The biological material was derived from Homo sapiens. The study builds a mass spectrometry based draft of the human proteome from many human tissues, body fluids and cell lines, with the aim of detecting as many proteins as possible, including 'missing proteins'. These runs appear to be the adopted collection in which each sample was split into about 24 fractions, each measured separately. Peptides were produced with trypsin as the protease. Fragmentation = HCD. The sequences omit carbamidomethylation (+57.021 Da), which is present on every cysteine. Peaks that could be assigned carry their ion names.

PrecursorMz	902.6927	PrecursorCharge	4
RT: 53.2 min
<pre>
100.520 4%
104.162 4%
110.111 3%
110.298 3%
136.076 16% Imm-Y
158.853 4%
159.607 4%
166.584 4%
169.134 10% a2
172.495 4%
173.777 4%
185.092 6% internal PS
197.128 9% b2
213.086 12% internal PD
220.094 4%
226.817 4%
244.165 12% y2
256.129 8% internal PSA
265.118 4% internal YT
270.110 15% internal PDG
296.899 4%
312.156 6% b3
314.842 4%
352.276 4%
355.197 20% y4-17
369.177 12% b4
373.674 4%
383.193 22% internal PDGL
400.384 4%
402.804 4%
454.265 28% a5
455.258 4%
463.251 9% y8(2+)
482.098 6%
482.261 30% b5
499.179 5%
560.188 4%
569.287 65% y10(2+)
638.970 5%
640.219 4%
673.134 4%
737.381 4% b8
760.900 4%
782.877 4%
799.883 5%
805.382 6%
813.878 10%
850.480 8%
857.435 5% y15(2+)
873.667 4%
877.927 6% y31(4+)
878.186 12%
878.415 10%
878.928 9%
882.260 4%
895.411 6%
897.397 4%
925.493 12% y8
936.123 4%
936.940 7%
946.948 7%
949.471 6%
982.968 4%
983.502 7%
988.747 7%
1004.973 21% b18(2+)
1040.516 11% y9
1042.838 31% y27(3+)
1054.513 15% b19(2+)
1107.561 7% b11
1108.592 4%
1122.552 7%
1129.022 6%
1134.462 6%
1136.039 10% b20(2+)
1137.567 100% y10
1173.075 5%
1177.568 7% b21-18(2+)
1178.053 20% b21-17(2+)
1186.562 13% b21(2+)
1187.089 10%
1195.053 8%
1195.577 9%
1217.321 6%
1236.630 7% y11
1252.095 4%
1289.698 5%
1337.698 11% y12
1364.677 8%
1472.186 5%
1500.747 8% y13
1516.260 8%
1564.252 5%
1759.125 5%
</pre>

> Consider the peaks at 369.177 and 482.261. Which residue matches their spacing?
Measured gap 113.084 versus residue mass 113.084: a match to leucine or isoleucine (L/I).

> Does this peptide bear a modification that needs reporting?
No, none to report.

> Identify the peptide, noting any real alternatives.
#1 VPDGLPSALEQLYMEHNNVYTVPDSYFRGAPK (confidence 98%)